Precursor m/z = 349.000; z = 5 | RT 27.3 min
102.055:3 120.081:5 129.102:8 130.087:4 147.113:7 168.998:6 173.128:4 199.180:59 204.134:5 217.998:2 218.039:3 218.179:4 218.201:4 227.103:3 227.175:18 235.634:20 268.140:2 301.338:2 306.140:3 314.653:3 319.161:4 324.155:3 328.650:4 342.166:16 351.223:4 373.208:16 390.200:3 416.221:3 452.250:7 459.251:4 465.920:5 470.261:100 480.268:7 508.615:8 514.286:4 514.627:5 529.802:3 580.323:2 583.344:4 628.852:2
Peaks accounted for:
* 147.113 = y1+ +K
* 351.223 = y5++
* 480.268 = y7++ +EE
* 529.802 = y8++ +V
* 580.323 = y9++ +T
* 628.852 = y10++ +P
* 514.286 = y12+++ +QR
* 129.102 = y1-H2O+
* 130.087 = y1-NH3+
* 173.128 = a2+
* 102.055 = E immonium
Likeliest peptide: LSQRPTVEELRERK
Estimated confidence: very likely
Could also be: none in contention
Backbone bonds with an ion: 7 of 13
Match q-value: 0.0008
Precursor neutral mass: 1739.964 Da
Stretches of unproven order: L1-S2, Q3-R4, L10-R13

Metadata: organism=Mus musculus. Recorded for this sample: strain: C57BL/10J; extract: SDS lysate, MED FASP LysC and trypsin digest. The enzyme used for digestion was trypsin. Spectra were acquired by HCD fragmentation; the instrument was Q Exactive HF.